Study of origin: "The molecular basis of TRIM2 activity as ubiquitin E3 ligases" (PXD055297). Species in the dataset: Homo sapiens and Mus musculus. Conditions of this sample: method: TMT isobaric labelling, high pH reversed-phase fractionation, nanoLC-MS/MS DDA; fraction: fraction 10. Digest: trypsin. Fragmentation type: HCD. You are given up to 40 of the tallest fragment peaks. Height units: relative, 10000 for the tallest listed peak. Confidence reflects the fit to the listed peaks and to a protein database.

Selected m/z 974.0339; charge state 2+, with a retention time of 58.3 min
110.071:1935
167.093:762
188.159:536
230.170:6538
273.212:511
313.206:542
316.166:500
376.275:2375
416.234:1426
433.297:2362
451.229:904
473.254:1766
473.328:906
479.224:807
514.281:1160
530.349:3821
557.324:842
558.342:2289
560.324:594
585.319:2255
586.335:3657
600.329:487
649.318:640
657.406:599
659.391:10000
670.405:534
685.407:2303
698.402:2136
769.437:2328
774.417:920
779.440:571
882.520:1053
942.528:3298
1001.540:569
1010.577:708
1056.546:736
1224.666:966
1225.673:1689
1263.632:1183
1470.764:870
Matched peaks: {"376.275": "y1+ +K(tmt)", "433.297": "y2+ +G", "659.391": "y4+ +PE", "774.417": "y5+ +D", "1001.540": "y7+ +QV", "649.318": "b4+", "514.281": "b3-CH4SO+", "585.319": "b4-CH4SO+", "698.402": "b5-CH4SO+", "769.437": "b6-CH4SO+", "882.520": "b7-CH4SO+", "1010.577": "b8-CH4SO+", "230.170": "intact tag"}
Proposed peptide: (tmt)-M(ox)SNALAIQVDPEGK(tmt), probability 0.98
Modified residues: a TMT 6/10/11-plex tag on the N-terminus, oxidation on M1 and a TMT 6/10/11-plex tag on K14 | Molecular formula: C78[13C]8H145N19[15N]2O27S | Explained intensity: 49% | Bonds covered: 6 of 13 | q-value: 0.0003 | Protein match: SNW domain-containing protein 1 (Snw1, Q9CSN1) | Protein positions: 82-95 | Protein's organism: Mus musculus | Observed mass: 1946.053 Da | Order not fixed by the main ion series: M1-A4, L5-I7, Q8-V9, P11-E12